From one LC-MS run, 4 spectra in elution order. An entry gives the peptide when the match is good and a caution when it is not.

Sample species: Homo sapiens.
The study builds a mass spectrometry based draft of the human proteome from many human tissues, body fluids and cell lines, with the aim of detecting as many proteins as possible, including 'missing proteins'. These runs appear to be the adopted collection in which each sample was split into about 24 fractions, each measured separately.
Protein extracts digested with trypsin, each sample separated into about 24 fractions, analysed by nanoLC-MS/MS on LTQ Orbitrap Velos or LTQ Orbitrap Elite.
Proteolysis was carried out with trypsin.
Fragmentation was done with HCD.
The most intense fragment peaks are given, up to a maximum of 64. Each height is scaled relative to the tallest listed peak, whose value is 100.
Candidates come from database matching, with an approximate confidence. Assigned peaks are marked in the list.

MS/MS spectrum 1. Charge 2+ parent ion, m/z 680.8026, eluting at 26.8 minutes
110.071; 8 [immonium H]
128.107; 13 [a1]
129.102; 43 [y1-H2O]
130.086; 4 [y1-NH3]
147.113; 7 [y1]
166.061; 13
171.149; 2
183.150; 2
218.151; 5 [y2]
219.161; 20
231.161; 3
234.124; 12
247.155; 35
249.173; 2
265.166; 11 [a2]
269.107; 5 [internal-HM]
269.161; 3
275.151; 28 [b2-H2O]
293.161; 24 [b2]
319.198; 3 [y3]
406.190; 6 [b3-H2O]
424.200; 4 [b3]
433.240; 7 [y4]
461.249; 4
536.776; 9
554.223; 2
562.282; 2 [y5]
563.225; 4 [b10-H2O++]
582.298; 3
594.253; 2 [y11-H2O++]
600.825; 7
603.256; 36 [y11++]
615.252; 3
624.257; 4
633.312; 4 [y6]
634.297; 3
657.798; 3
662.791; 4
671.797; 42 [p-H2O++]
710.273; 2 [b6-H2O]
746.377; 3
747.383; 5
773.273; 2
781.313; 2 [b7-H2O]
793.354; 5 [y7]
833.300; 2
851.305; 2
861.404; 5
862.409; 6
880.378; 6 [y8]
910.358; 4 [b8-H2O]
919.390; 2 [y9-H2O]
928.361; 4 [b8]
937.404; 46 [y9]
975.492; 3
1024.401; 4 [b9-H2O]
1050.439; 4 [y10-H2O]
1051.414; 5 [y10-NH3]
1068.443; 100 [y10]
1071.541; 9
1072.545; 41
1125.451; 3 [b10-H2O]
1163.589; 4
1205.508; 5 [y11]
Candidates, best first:
1. (ac)-IHMGSC(cam)AENTAK (confidence 99%)

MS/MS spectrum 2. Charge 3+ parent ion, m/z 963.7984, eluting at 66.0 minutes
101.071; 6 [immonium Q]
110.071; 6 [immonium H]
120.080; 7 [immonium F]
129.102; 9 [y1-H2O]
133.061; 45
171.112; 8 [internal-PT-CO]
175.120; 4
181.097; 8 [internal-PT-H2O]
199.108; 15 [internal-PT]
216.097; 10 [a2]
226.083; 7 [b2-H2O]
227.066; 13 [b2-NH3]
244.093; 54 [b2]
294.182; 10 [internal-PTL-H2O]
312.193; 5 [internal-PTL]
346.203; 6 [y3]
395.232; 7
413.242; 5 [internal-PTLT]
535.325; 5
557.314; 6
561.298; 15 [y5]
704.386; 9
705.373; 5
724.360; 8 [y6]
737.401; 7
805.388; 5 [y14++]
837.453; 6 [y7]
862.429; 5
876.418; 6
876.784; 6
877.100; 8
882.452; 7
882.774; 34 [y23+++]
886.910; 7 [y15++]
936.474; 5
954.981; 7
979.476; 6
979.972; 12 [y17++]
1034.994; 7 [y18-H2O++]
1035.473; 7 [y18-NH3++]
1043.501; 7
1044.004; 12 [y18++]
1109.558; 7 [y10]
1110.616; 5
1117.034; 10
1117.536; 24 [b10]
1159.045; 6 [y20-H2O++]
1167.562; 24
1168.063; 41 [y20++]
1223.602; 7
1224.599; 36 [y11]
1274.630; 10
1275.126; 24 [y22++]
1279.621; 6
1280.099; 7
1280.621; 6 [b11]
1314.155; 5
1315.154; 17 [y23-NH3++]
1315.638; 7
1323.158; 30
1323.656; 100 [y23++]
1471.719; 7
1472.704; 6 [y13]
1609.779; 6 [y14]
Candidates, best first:
1. DQPTLTFQSVYHFTN(deam)SGQLYSQAQK (confidence 95%)

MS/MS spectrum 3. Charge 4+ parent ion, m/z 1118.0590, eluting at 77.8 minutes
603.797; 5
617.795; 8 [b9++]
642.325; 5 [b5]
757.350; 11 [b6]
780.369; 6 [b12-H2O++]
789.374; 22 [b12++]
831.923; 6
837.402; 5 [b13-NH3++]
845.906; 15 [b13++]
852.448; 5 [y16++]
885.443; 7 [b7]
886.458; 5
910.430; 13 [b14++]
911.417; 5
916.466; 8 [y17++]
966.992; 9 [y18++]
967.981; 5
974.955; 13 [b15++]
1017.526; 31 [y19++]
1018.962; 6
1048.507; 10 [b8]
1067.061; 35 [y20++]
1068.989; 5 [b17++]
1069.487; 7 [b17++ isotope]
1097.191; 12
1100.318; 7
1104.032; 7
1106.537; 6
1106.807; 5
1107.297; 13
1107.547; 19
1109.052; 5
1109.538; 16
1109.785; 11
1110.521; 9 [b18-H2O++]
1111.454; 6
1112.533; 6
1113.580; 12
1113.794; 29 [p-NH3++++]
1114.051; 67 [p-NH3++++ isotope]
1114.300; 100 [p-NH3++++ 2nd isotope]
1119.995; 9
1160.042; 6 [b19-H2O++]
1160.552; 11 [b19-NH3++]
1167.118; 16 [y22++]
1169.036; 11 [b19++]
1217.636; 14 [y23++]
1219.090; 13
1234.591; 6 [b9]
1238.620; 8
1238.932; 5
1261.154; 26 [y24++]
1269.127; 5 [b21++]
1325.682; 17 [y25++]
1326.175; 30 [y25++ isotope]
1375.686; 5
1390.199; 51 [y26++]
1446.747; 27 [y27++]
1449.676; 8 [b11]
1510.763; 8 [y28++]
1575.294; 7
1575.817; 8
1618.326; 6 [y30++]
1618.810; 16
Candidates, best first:
1. NREELDKYWSQQIEESTTVVTTQSAEVGAAETTLTELRR (confidence 90%)

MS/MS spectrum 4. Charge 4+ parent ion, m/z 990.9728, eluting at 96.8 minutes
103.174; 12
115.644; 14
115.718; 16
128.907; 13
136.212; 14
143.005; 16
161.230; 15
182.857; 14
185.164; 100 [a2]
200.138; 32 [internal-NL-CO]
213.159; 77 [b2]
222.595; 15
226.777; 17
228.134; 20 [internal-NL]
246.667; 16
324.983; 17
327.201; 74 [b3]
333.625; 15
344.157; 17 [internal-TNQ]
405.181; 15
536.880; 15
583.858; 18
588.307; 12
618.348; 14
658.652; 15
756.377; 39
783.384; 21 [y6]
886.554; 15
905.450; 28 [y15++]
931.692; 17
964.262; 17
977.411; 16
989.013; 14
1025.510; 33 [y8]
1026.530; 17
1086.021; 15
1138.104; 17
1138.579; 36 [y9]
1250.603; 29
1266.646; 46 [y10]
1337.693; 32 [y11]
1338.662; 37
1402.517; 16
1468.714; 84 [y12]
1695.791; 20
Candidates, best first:
1. LVNLGC(cam)AMGHPSFVMSNSFTNQVMAQIELWTHPDK isolated at M+1 (confidence 80%)
2. LVNLGC(cam)AMGHPSFVMSN(deam)SFTNQVMAQIELWTHPDK (confidence 5%)